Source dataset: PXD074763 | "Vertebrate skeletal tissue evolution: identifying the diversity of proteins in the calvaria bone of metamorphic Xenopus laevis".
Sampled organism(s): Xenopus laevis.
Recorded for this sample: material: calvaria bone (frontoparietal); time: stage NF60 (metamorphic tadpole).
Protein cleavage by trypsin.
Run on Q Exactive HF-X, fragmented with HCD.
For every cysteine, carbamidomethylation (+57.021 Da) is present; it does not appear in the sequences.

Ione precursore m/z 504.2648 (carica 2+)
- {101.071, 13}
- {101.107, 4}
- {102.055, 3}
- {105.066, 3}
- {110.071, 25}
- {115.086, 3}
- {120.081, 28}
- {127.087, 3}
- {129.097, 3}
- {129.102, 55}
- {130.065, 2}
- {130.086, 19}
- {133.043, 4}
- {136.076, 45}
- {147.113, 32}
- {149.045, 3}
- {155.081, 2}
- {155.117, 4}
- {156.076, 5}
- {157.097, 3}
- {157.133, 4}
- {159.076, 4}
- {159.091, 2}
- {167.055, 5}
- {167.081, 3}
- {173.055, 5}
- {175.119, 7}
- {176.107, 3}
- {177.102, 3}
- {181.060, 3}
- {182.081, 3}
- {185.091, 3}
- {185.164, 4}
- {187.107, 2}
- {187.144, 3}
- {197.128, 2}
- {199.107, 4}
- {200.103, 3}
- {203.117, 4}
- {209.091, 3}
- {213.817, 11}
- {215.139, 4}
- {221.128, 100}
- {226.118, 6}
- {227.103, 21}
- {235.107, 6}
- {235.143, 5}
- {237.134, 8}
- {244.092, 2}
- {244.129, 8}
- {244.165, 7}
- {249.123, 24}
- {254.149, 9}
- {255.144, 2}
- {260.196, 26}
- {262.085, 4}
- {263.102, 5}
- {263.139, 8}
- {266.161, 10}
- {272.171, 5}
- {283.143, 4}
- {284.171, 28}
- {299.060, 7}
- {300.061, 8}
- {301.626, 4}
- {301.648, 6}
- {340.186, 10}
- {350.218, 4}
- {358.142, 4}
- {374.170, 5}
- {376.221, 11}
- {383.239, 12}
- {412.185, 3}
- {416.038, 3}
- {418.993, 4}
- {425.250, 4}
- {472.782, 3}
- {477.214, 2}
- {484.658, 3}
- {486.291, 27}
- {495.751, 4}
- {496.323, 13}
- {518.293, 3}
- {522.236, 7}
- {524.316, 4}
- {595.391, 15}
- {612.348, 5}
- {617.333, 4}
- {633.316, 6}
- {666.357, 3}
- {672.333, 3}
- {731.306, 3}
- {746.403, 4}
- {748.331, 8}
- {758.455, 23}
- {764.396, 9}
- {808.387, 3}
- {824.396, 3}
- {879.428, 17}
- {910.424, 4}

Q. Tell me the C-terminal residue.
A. The residue is lysine (K).

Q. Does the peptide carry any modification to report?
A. None to report.

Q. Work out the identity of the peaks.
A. y1 +K = 147.11; y2 +I = 260.20; y4 +PE = 486.29; y5 +M = 617.33; y6 +F = 764.40; y7 +D = 879.43; b2 +KD = 244.13; b4 +FM = 522.24; b6 +PE = 748.33; y1-18 = 129.10; y1-17 = 130.09; b2-18 = 226.12; b2-17 = 227.10; b3-17 = 374.17; b6-17 = 731.31; a1 = 101.11; prec-17^2+ = 495.75; int. PEI = 340.19; int. MPE = 358.14; immonium E = 102.06; immonium F = 120.08

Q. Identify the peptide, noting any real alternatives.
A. KDFMPEIK
Confidence: 0.99

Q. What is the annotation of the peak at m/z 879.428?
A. m/z 879.428, ion y7, the last 7 residues (DFMPEIK), charge 1+.

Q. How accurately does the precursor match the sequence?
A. The calculated value is m/z 504.2652, and the resulting error is -0.7 ppm.